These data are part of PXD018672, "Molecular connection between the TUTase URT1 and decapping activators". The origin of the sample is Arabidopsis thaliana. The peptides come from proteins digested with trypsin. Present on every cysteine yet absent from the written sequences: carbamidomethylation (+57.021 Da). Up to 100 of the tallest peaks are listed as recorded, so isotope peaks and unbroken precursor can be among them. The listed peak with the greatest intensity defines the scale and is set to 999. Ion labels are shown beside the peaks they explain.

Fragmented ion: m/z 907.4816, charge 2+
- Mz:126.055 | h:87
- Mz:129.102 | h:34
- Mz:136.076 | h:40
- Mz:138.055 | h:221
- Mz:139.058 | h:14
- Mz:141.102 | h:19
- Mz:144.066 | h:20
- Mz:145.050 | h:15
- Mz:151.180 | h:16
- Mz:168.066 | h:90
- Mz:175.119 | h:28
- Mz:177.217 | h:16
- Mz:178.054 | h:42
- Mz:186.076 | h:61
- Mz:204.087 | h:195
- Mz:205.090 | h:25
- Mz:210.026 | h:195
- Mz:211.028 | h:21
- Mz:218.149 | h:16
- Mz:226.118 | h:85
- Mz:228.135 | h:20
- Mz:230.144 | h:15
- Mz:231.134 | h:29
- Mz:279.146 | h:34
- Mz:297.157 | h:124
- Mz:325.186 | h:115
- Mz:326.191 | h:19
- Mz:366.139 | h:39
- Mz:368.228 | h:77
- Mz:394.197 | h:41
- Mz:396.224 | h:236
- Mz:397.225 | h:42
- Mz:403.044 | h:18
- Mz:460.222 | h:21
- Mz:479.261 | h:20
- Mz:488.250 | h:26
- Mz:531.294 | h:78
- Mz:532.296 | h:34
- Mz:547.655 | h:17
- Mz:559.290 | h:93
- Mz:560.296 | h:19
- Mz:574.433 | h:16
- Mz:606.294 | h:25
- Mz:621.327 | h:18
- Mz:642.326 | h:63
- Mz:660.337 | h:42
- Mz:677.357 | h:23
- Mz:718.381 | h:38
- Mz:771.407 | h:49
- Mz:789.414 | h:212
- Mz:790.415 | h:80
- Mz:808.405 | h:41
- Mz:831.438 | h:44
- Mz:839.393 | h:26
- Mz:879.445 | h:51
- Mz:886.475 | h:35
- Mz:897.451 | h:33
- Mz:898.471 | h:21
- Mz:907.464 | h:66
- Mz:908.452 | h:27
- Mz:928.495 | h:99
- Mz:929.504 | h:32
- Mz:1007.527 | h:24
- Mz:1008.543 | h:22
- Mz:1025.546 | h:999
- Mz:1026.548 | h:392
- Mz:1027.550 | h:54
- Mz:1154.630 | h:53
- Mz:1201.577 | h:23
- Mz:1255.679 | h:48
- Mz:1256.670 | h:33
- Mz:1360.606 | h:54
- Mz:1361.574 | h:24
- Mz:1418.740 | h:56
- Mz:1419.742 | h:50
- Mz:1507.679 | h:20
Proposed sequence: no confident match